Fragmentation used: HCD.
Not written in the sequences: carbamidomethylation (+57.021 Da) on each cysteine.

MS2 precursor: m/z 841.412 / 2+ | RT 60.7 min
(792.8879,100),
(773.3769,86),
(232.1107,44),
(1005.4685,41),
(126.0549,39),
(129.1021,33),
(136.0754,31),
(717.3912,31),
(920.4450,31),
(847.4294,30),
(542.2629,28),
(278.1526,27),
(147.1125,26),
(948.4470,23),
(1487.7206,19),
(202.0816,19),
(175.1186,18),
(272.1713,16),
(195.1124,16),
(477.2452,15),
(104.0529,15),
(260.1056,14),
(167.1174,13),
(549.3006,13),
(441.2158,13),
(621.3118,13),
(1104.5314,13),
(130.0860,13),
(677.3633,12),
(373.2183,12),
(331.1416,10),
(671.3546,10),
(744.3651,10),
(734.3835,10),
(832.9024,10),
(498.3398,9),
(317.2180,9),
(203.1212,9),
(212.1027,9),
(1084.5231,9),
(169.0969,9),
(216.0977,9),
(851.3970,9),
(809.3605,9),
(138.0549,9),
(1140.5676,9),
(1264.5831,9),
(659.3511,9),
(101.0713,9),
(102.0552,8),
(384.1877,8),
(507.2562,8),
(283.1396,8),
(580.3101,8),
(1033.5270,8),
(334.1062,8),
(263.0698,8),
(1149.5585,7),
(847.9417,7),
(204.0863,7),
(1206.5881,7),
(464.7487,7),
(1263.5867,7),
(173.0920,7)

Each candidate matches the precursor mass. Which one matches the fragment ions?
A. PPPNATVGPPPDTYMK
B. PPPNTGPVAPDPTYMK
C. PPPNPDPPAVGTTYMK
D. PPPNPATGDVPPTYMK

Candidate A. Looking at matched b and y ions, we get 16 for A, 11 for B, 9 for C and 9 for D.

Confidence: secure, 99%
Assigned peaks: 792.8879 (y15^2+), 1005.4685 (y9), 129.1021 (y1-H2O), 136.0754 (Imm-Y), 542.2629 (y4), 278.1526 (y2), 147.1125 (y1), 948.4470 (y8), 1487.7206 (y14), 195.1124 (b2), 477.2452 (b5), 104.0529 (Imm-M), 167.1174 (a2), 441.2158 (y3), 1104.5314 (y10), 130.0860 (y1-NH3), 677.3633 (b7), 744.3651 (y14^2+), 734.3835 (b8), 832.9024 (precursor-NH3^2+), 212.1027 (internal-PN), 851.3970 (y7), 1140.5676 (b12), 659.3511 (b7-H2O), 384.1877 (internal-PNAT), 283.1396 (internal-PNA), 580.3101 (internal-PPNATV), 173.0920 (internal-AT)